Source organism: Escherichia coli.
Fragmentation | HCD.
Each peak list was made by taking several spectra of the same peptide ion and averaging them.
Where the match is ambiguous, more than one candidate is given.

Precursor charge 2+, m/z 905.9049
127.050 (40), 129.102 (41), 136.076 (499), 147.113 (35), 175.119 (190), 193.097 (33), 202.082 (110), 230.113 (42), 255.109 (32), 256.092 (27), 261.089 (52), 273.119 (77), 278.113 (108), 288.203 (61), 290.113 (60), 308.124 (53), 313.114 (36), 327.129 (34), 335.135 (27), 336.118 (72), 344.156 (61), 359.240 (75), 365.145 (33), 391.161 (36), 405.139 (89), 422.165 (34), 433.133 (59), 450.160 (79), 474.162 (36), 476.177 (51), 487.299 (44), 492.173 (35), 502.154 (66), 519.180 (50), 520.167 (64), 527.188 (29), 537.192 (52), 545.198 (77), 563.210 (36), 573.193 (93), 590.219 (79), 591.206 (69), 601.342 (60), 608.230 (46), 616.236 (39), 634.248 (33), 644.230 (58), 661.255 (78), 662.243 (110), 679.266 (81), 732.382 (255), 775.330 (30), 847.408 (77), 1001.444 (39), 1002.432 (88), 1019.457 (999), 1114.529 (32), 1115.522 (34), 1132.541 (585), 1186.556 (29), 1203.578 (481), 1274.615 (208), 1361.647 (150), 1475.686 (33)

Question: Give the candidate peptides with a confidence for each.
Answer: N[+0.9840]GYNSAALN[+0.9840]GDMNQALR
Assignment confidence: high

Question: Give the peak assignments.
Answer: 136.076 (imm. Y), 175.119 (y1), 202.082 (int NS), 230.113 (int SAA), 255.109 (int NSA-H2O), 273.119 (int NSA), 278.113 (int YN), 288.203 (y2), 308.124 (a3), 335.135 (int GYN), 336.118 (b3), 344.156 (int NSAA), 359.240 (y3), 365.145 (int YNS), 422.165 (a4), 433.133 (b4-NH3), 450.160 (b4), 487.299 (y4), 519.180 (b5-H2O), 520.167 (b5-NH3), 537.192 (b5), 590.219 (b6-H2O), 591.206 (b6-NH3), 601.342 (y5), 608.230 (b6), 661.255 (b7-H2O), 662.243 (b7-NH3), 679.266 (b7), 732.382 (y6), 775.330 (b8-NH3), 847.408 (y7), 1001.444 (y9-H2O), 1002.432 (y9-NH3), 1019.457 (y9), 1114.529 (y10-H2O), 1115.522 (y10-NH3), 1132.541 (y10), 1186.556 (y11-NH3), 1203.578 (y11), 1274.615 (y12), 1361.647 (y13), 1475.686 (y14)

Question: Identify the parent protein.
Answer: ATP-dependent RNA helicase DeaD (deaD, P0A9P6), residues 268 to 284.

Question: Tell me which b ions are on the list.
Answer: b3, b4, b5, b6 and b7.

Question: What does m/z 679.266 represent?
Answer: You are looking at b7 at m/z 679.266, which corresponds to the first 7 residues (NGYNSAA), charge 1+.

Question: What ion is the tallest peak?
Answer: m/z 1019.457, ion y9, the last 9 residues (NGDMNQALR), charge 1+.